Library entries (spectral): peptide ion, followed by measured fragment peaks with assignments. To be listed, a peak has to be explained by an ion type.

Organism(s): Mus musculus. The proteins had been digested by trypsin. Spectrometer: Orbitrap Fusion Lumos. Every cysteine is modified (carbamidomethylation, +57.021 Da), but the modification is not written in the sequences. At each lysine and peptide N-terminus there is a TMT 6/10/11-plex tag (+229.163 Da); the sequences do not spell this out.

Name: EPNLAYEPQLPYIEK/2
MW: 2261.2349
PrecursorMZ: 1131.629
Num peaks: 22
136.076 158 Y immonium
198.124 54 PQ-CO internal
212.103 166 PN internal
226.119 168 PQ internal
230.170 999 tag ion
233.129 69 PY-CO internal
261.124 66 PY internal
325.188 117 PNL internal
331.218 262 a1
339.203 74 PQL internal
359.213 351 b1
376.276 261 y1
505.319 112 y2
570.309 187 b3
655.397 121 a4
683.392 128 b4
726.434 70 a5
754.430 231 b5
878.518 243 y5
917.491 143 b6
1046.537 140 b7
1216.712 58 y8
Match confidence: very strong

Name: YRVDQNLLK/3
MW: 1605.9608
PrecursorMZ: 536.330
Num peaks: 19
136.076 124 Y immonium
230.171 881 tag ion
275.172 226 b2++
376.276 897 y1
382.219 999 b4++
446.249 109 b5++
489.361 662 y2
503.270 312 b6++
532.309 204 b2-NH3
559.812 228 b7++
602.445 157 y3
631.377 161 b3-NH3
746.405 291 b4-NH3
763.430 172 b4
827.520 98 y5-NH3
844.546 176 y5
874.462 132 b5-NH3
988.505 138 b6-NH3
1005.531 139 b6
Match confidence: very strong

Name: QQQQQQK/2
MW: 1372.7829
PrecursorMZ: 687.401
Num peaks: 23
230.171 999 tag ion
257.125 63 QQ internal
330.235 232 a1
358.230 394 b1
376.276 272 y1
458.293 69 a2
486.288 245 b2
504.335 143 y2
586.352 100 a3
614.347 204 b3
615.366 51 y3-NH3
632.394 159 y3
678.887 138 parent-NH3++
714.411 65 a4
742.406 169 b4
743.419 78 y4-NH3
760.452 126 y4
870.464 134 b5
871.479 70 y5-NH3
888.511 78 y5
998.523 63 b6
999.535 75 y6-NH3
1016.564 71 y6
Match confidence: very strong

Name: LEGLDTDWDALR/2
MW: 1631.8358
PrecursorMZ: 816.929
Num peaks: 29
157.134 115 AL-CO internal
158.093 150 y1-NH3
159.092 325 W immonium
175.119 624 y1
185.129 83 AL internal
230.171 999 tag ion
271.177 106 y2-NH3
302.114 129 DW internal
315.260 254 a1
342.214 63 y3-NH3
343.255 226 b1
359.241 746 y3
373.151 90 WDA internal
417.141 54 DWD internal
444.302 88 a2
457.241 67 y4-NH3
472.297 265 b2
474.267 81 y4
529.319 187 b3
614.408 92 a4
642.403 147 b4
660.347 690 y5
757.430 362 b5
858.478 52 b6
876.421 288 y7
973.503 459 b7
1161.551 101 y10
1274.609 123 b9
1290.593 95 y11
Match confidence: very strong